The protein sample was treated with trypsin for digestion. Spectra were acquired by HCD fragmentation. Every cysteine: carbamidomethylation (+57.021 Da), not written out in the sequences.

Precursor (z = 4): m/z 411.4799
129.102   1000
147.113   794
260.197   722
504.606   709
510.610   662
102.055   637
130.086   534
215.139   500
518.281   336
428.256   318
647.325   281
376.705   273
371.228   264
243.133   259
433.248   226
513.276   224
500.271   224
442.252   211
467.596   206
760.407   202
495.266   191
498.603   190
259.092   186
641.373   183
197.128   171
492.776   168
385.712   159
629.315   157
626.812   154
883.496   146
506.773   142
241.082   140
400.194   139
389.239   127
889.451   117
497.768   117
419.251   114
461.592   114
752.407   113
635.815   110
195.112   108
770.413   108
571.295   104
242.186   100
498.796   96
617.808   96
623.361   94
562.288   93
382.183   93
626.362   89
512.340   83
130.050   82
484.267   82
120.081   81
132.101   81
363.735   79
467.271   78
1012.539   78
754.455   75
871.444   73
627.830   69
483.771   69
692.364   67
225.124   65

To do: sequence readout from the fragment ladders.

In neutral form, the 4+ precursor at m/z 411.4799 has a mass of 1641.890 Da.

The y ions, taken from the C-terminus, build up from water plus a proton (19.018):
y1 147.113: +128.095 = K
y2 260.197: +113.084 = L/I
y3 389.239: +129.042 = E
y4 518.281: +129.042 = E
y5 647.325: +129.044 = E
y6 760.407: +113.082 = L/I
y7 889.451: +129.044 = E
Intact peptide (MH+) less the final y ion: 753.45 = a stretch of undetermined residues

b series, reading in from the N-terminus, initial value a proton (1.007):
b2 243.133: +242.126 = a mass that would fit E + L/I, or K + N
b4 513.276: +270.143 = a mass that would fit N + R
b5 626.362: +113.086 = L/I
b6 754.455: +128.093 = K
b7 883.496: +129.041 = E

These steps get as far as {242.126}{270.143}LKELEEELK, leaving the gaps open. Mass does not tell L from I, so L stands for either.

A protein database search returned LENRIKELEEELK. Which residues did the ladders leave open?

242.126: LE, 242.127 by calculation
270.143: NR, 270.144 by calculation
Peptide mass: 1641.894 Da (calculated).

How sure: confident, 99%
Annotation: 147.11 (y1 +K); 260.20 (y2 +L); 389.24 (y3 +E); 518.28 (y4 +E); 647.33 (y5 +E); 760.41 (y6 +L); 889.45 (y7 +E); 467.60 (y11+++); 510.61 (y12+++ +E); 243.13 (b2 +LE); 513.28 (b4 +NR); 626.36 (b5 +I); 754.46 (b6 +K); 883.50 (b7 +E); 442.25 (b7++); 498.80 (b8++ +L); 692.36 (b11++ +EEE); 129.10 (y1-H2O); 130.09 (y1-NH3); 242.19 (y2-H2O); 371.23 (y3-H2O); 500.27 (y4-H2O); 629.32 (y5-H2O); 871.44 (y7-H2O); 225.12 (b2-H2O); 495.27 (b4-H2O); 433.25 (b7-H2O++); 215.14 (a2); 241.08 (internal EE-H2O); 259.09 (internal EE); 382.18 (internal ENR-H2O); 400.19 (internal ENR); 102.06 (immonium E)